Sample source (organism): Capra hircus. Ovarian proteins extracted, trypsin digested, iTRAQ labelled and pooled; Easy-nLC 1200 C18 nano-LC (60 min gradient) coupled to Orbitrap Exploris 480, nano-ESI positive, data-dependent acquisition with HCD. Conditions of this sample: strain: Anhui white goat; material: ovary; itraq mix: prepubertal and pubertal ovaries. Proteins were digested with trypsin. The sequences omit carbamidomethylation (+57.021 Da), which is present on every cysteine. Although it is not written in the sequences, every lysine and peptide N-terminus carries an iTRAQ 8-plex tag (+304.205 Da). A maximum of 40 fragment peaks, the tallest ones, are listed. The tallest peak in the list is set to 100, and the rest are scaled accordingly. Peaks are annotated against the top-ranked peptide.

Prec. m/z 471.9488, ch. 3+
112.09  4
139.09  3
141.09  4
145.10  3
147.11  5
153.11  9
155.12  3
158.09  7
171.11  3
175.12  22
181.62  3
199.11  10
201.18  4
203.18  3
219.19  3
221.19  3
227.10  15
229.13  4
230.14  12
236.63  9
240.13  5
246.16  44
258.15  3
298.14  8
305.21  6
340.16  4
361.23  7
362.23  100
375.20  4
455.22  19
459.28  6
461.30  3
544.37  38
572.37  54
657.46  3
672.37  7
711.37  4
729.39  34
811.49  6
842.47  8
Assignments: 175.12 (y1), 246.16 (y2), 375.20 (y3), 236.63 (y4 2+), 672.37 (y6), 729.39 (y7), 842.47 (y8), 362.23 (b1), 459.28 (b2), 572.37 (b3), 158.09 (y1-NH3), 229.13 (y2-NH3), 455.22 (y4-NH3), 711.37 (y7-H2O), 811.49 (b6-H2O), 544.37 (a3), 171.11 (int. IG), 199.11 (int. PE-CO), 227.10 (int. PE), 240.13 (int. IGS-H2O), 258.15 (int. IGS), 298.14 (int. PEA), 112.09 (R-NH3 immonium)
Ranking: {"GPLIGSLPEAR": "confident"}
Formula: C56[13C]7H108N17[15N]O18; Precursor error: -3.4 ppm; Bond coverage: 9 of 10; Protein match: Glutaminyl-peptide cyclotransferase-like protein (QPCTL, A0A452GBI6); Taxon: Capra hircus; Measured neutral mass: 1412.825 Da